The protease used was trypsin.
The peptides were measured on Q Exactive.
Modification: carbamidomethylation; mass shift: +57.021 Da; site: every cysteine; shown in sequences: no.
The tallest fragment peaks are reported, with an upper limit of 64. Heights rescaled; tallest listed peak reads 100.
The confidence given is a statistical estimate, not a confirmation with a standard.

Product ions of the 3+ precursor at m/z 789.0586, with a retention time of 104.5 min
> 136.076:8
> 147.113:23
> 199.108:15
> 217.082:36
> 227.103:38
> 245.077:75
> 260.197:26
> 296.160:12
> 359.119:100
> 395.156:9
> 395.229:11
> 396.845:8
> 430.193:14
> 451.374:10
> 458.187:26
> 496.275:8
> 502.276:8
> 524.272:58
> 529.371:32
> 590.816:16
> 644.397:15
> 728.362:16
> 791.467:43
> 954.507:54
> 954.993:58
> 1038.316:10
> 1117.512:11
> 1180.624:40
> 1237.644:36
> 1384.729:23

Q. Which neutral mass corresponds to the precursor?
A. It is 2364.154 Da, since (m/z − 1.00728) × 3 gives that value.

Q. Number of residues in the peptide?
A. 21 residues in total.

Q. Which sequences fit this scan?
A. DENVPPTVEFGPEYFDGLVIK (prob. 99%)

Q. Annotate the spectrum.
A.
mz,ion
147.113,y1
260.197,y2
529.371,y5
644.397,y6
791.467,y7
1180.624,y10
590.816,y10++
1237.644,y11
245.077,b2
359.119,b3
458.187,b4
217.082,a2
430.193,a4
199.108,int(PT)
227.103,int(PE)
296.160,int(PPT)
395.229,int(VPPT)
524.272,int(PPTVE)
136.076,Y immonium